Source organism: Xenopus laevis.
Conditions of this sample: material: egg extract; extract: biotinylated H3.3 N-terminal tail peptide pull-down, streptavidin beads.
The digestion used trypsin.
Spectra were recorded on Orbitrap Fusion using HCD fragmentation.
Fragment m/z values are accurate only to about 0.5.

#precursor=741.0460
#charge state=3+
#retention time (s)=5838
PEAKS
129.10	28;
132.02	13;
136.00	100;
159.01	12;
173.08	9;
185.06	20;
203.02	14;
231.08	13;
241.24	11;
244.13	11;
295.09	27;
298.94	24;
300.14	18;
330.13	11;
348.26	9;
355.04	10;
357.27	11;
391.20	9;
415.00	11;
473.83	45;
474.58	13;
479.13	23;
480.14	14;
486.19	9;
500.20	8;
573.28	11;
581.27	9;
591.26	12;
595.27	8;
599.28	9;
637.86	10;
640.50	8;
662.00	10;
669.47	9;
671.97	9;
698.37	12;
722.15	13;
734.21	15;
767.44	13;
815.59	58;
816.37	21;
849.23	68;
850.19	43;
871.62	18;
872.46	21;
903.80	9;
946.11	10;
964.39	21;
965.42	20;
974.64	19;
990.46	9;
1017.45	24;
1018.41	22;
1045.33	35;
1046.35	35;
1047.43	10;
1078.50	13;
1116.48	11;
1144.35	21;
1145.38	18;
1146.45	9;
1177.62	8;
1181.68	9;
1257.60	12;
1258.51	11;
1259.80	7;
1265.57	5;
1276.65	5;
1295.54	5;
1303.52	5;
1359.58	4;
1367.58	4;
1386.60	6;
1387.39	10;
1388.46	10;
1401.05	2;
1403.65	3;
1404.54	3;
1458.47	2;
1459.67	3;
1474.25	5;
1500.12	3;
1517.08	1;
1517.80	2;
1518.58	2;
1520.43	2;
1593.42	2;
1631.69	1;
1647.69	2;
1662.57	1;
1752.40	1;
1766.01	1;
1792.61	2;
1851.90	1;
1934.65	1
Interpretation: RFSPMDDPVVIEKDLPSYL (very high)
Mods: none; Formula: C101H157N23O31S; Intensity explained: 43%; Protein match: Glutathione peroxidase (gpx4.S, A0A8J0QEN5); Organism: Xenopus laevis; Precursor neutral mass: 2220.116 Da
Assignments:
129.10 a1+
132.02 y1+
136.00 imm. Y
295.09 y2+
391.20 b3+
473.83 b8++
479.13 y4+
734.21 b6+
815.59 b14++
849.23 b7+
850.19 b7+ isotope
964.39 y8+
1045.33 b9+ or b18++
1144.35 b10+
1145.38 b10+ isotope
1257.60 b11+ or y11-H2O+
1386.60 b12+